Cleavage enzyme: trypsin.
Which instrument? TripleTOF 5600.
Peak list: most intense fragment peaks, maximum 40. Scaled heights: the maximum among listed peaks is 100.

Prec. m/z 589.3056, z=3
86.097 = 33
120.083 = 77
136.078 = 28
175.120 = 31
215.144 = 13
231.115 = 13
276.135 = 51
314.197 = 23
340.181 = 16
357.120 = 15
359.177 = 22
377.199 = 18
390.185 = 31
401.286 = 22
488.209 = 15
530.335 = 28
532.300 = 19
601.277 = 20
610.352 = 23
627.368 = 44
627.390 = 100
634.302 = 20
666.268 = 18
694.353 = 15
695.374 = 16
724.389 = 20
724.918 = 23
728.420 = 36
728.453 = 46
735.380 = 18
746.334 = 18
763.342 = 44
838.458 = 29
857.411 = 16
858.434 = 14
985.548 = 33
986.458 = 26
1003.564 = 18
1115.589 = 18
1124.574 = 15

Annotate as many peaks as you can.
175.120: y1 +R
401.286: y3 +LL
530.335: y4 +E
627.390: y5 +P
314.197: y5(2+)
728.420: y6 +T
1003.564: y8 +FQ
276.135: b2 +FQ
634.302: b5 +NML
763.342: b6 +E
610.352: y5-NH3
985.548: y8-H2O
1115.589: y9-NH3
359.177: NML internal
86.097: imm. L/I
120.083: imm. F

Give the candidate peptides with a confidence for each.
FQNMLEFQTPELLR
Confidence: 99%
Other candidates: none in contention